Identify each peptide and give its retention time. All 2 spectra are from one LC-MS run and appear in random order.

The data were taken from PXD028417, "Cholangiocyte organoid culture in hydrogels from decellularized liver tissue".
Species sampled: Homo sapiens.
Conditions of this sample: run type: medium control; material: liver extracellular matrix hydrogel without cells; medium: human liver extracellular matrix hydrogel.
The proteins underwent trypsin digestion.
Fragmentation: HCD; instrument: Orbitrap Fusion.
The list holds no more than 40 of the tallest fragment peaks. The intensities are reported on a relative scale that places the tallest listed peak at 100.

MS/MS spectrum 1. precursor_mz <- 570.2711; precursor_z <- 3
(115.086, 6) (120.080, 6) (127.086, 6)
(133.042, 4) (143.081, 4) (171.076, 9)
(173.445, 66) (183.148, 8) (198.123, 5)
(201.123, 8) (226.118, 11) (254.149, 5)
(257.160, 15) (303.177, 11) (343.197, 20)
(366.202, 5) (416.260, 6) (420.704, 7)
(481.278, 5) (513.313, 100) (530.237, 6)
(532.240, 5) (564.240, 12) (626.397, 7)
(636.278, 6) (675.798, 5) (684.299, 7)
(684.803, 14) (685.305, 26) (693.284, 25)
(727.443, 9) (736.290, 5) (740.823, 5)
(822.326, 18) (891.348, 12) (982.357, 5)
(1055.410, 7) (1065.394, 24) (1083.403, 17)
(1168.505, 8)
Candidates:
#1 RYEDEEC[Carbamidomethyl]TLPIAGR (high)
Fragment ions: y5 513.313, b5 693.284, b8-H2O 1065.394, b6 822.326, b8 1083.403, y5^2 257.160, b4 564.240, y3 303.177, y7 727.443, a8 1055.410, y6 626.397, y4 416.260, b7 982.357, imm. C(cam) 133.042
Recorded at 49.2 min

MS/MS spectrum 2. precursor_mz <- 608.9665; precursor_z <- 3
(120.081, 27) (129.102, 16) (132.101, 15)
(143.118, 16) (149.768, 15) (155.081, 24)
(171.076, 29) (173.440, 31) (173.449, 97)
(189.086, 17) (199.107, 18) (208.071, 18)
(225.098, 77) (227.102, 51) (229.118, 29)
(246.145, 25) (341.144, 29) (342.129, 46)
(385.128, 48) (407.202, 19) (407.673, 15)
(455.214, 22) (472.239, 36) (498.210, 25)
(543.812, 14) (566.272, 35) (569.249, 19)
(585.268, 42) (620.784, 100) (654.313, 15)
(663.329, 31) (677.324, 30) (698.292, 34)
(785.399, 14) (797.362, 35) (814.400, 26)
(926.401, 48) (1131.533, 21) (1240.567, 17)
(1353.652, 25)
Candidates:
#1 SHC[Carbamidomethyl]IAEVEKDAIPENL (high)
Fragment ions: b11^2 620.784, b2 225.098, internal PE 227.102, b3 385.128, b8 926.401, b10^2 585.268, y4 472.239, b7 797.362, b6 698.292, b12^2 677.324, y2-NH3 229.118, internal PEN 341.144, b4 498.210, b12 1353.652, y2 246.145, y4-NH3 455.214, b5 569.249, internal PE-CO 199.107, b11 1240.567, y1 132.101
Recorded at 66.1 min